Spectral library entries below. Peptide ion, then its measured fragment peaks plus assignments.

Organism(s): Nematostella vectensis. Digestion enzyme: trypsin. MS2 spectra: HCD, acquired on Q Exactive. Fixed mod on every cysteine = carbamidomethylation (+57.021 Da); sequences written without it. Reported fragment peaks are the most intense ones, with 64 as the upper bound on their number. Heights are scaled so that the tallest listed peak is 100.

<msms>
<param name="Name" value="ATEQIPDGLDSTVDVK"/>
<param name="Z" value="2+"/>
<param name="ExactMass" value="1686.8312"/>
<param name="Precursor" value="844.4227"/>
<peak_mz>127.29 129.07 129.10 130.05 136.08 145.10 147.08 147.11 155.08 173.09 191.10 197.13 213.09 214.15 231.10 233.13 240.10 242.15 246.18 251.15 258.11 261.12 284.12 302.13 310.14 319.16 325.19 343.13 353.18 359.16 361.21 362.17 379.20 383.19 397.21 402.20 412.18 430.19 433.21 451.22 456.20 498.22 498.26 508.24 515.28 525.27 526.26 543.28 551.29 561.32 573.29 648.36 763.38 767.36 785.36 882.38 900.39 933.49 999.47 1048.51 1061.97 1127.55 1145.57 1258.66</peak_mz>
<relInt>5 4 7 6 13 4 13 4 7 9 3 3 4 6 4 4 16 4 5 3 27 5 11 7 8 11 3 2 4 8 3 3 4 2 3 3 11 36 3 5 3 4 4 8 9 8 4 14 3 2 6 8 5 3 3 4 17 10 5 4 3 4 100 7</relInt>
<assignment>"" "" "y1-H2O" "" "" "a2" "" "y1" "b2-H2O" "b2" "" "" "internal-PD" "internal-QI-CO" "internal-TE" "" "internal-EQ-H2O" "internal-QI" "y2" "" "internal-EQ" "" "b3-H2O" "b3" "" "" "" "" "" "internal-TEQ" "y3" "" "" "internal-IPDG" "" "a4" "b4-H2O" "b4" "" "" "" "" "" "" "a5" "b5-H2O" "" "b5" "" "y5" "y11(2+)" "y6" "y7" "" "" "" "" "y9" "" "y10" "" "y11-H2O" "y11" "y12"</assignment>
</msms>
Probability: 0.99

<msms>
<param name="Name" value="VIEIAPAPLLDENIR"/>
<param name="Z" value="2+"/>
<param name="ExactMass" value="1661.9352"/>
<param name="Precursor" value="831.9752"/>
<peak_mz>120.08 126.41 126.52 129.10 136.08 141.10 169.10 169.13 171.11 175.12 183.15 185.13 185.16 197.13 211.14 212.10 213.16 215.14 227.10 233.13 239.18 240.13 243.13 268.16 284.20 296.16 314.17 326.17 342.20 356.22 367.19 368.22 382.20 385.25 395.23 397.21 402.25 413.24 427.25 427.30 438.23 455.29 481.30 485.27 498.33 526.32 527.25 531.29 532.29 569.32 604.84 646.31 759.40 763.40 791.33 864.88 959.52 969.53 1040.57 1137.63 1208.67 1321.75 1450.79 1451.80</peak_mz>
<relInt>7 5 3 8 6 4 6 8 3 4 5 3 29 8 4 3 37 10 3 3 3 3 18 2 8 4 10 4 52 8 3 4 2 4 3 3 3 18 8 3 3 14 3 14 4 6 2 13 3 5 3 4 4 14 2 4 14 19 4 100 21 4 3 3</relInt>
<assignment>"" "" "" "" "" "internal-AP-CO" "internal-AP" "" "" "y1" "internal-PL-CO" "internal-IA" "a2" "" "internal-PL" "" "b2" "internal-IE-CO" "" "" "" "internal-APA" "internal-IE" "" "" "internal-EIA-H2O" "internal-EIA" "" "b3" "internal-IEI" "" "" "" "" "" "" "y3" "" "" "" "" "b4" "" "y8(2+)" "a5" "b5" "" "y4" "" "y10(2+)" "y11(2+)" "y5" "y6" "" "" "" "" "y8" "y9" "y10" "y11" "y12" "y13" "y13 M+1"</assignment>
</msms>
Probability: 0.99

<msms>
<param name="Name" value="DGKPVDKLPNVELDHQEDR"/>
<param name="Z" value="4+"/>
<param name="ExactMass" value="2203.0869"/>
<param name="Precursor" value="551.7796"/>
<peak_mz>167.08 169.10 169.13 171.15 175.12 186.12 197.13 201.12 203.10 212.10 217.08 226.12 244.13 245.08 246.18 267.11 283.14 290.15 311.17 312.16 341.14 342.66 357.21 413.25 418.24 432.24 440.25 451.21 456.71 460.21 476.74 534.27 535.32 541.22 542.79 545.33 547.25 570.77 587.29 612.30 614.35 615.35 616.36 625.26 627.79 629.32 629.65 635.32 646.37 667.80 676.31 684.31 732.86 733.36 740.39 760.41 799.33 853.46 854.42 912.41 964.50 1041.47 1140.53 1351.63</peak_mz>
<relInt>6 13 30 11 30 25 17 10 8 31 13 13 26 12 20 5 29 15 12 14 14 11 5 11 6 12 11 25 6 10 5 5 11 5 14 11 21 13 13 12 5 9 10 5 13 5 6 68 13 11 100 21 5 10 14 17 16 5 10 19 5 17 9 11</relInt>
<assignment>"" "" "internal-PV-CO" "" "y1" "internal-GK" "internal-PV" "" "" "internal-PN" "internal-ED-CO" "" "internal-DK" "internal-ED" "" "" "b3-H2O" "y2" "internal-PNV" "internal-PVD" "" "y5(2+)" "internal-DKL" "" "b8-H2O(2+)" "" "internal-KPVD" "y11(3+)" "y7(2+)" "" "y16(4+)" "" "" "" "" "" "y4" "y9(2+)" "" "b6" "" "" "" "" "y10(2+)" "" "" "y16(3+)" "" "y11-NH3(2+)" "y11(2+)" "y5" "y12(2+)" "" "b7" "" "y6" "" "y14(2+)" "y7" "" "y8" "y9" "y11"</assignment>
</msms>
Probability: 0.99

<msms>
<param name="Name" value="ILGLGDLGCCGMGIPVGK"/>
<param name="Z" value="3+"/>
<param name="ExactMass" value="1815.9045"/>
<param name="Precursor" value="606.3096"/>
<peak_mz>127.05 129.10 130.09 133.04 136.08 139.05 143.12 147.11 156.08 159.09 169.13 171.11 173.13 175.12 178.06 183.11 186.12 187.11 187.14 197.13 199.18 200.63 201.12 204.13 215.14 218.06 227.18 228.13 254.15 272.16 284.20 286.14 303.15 303.20 313.19 325.15 341.22 341.71 343.16 369.29 370.22 382.25 400.26 410.24 411.22 438.23 439.24 456.24 491.21 513.26 513.34 523.32 524.31 551.32 569.33 570.36 682.42 696.34 701.40 739.43 758.42 918.46 1116.52 1135.50</peak_mz>
<relInt>3 15 4 20 9 3 8 4 4 6 11 6 5 5 3 3 6 3 5 9 23 3 5 35 3 4 13 5 5 3 12 4 3 7 3 3 3 3 8 4 6 6 100 3 3 6 6 4 3 5 4 3 3 5 11 28 5 3 7 3 21 8 3 3</relInt>
<assignment>"" "y1-H2O" "y1-NH3" "immonium C(cam)" "" "" "internal-LG-CO" "y1" "" "" "internal-PV-CO" "internal-LG" "" "" "" "" "y2-H2O" "y2-NH3" "" "internal-PV" "a2" "y4(2+)" "" "y2" "" "internal-GC" "b2" "internal-GLG" "internal-PVG" "" "b3" "internal-LGD" "" "y3" "" "" "internal-LGLG" "" "internal-GLGD" "" "" "y4-H2O" "y4" "" "" "" "" "" "" "" "y5" "" "" "b6-H2O" "b6" "y6" "b7" "" "y7" "b8" "y8" "y9" "b11" "y11"</assignment>
</msms>
Probability: 0.99

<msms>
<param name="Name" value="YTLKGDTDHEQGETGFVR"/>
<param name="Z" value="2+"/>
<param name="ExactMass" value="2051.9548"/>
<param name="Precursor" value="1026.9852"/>
<peak_mz>155.08 156.54 175.12 192.10 237.12 242.19 247.11 265.12 274.19 292.77 360.19 375.17 384.03 478.28 510.23 563.31 579.32 580.28 630.29 660.34 678.35 688.31 765.38 774.34 829.88 838.39 876.42 882.44 882.94 886.42 893.45 894.42 895.43 896.45 896.93 945.44 1009.47 1017.98 1022.49 1142.53 1159.55 1274.56 1375.63 1490.65 1491.67 1547.67 1675.74 1779.77 1879.87</peak_mz>
<relInt>7 5 36 7 21 39 40 25 29 5 28 5 5 7 5 6 38 6 6 6 26 6 28 21 7 48 10 21 30 7 35 39 41 7 34 6 8 63 29 8 100 11 42 10 10 85 9 7 8</relInt>
<assignment>"" "" "y1" "" "a2" "internal-LK" "b2-H2O" "b2" "y2" "" "b3-H2O" "" "" "y4" "" "b5" "y5" "y10(2+)" "" "b6-H2O" "b6" "y12(2+)" "y7" "y14(2+)" "y15-NH3(2+)" "y15(2+)" "b8-H2O" "" "" "y16-NH3(2+)" "y8" "b8" "b8 M+1" "" "" "y17(2+)" "" "parent-H2O(2+)" "y9" "b10-H2O" "y10" "y11" "y12" "y13" "" "y14" "y15" "b16" ""</assignment>
</msms>
Probability: 0.99